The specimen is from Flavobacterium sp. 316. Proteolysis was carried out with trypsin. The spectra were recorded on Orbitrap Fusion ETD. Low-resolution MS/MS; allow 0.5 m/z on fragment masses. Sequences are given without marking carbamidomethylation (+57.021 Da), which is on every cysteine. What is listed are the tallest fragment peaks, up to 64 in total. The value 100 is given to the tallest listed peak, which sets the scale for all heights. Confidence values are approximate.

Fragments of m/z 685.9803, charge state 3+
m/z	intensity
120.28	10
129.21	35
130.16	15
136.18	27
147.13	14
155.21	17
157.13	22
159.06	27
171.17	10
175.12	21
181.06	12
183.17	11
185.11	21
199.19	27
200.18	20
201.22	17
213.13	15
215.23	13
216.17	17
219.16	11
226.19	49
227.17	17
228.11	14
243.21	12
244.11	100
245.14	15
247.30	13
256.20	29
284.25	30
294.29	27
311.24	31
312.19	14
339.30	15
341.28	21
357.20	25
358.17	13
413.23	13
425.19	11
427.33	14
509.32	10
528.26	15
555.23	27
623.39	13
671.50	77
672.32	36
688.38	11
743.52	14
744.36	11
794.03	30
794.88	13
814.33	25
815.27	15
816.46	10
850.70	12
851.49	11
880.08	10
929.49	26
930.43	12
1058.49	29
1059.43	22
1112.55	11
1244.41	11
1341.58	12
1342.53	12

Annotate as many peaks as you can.
136.18: immonium Y; 157.13: y1-H2O; 159.06: immonium W; 175.12: y1; 216.17: a2; 226.19: b2-H2O; 244.11: b2; 357.20: b3; 555.23: y4; 671.50: y10^2; 743.52: y12^2; 794.03: y13^2; 814.33: y6; 815.27: y6 M+1; 850.70: y14^2; 929.49: y7; 930.43: y7 M+1; 1058.49: y8; 1059.43: y8 M+1; 1244.41: y9; 1341.58: y10; 1342.53: y10 M+1

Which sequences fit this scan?
ENILTGSPWEDKMGYCR
Chance of being right: 99%
Other contenders: none close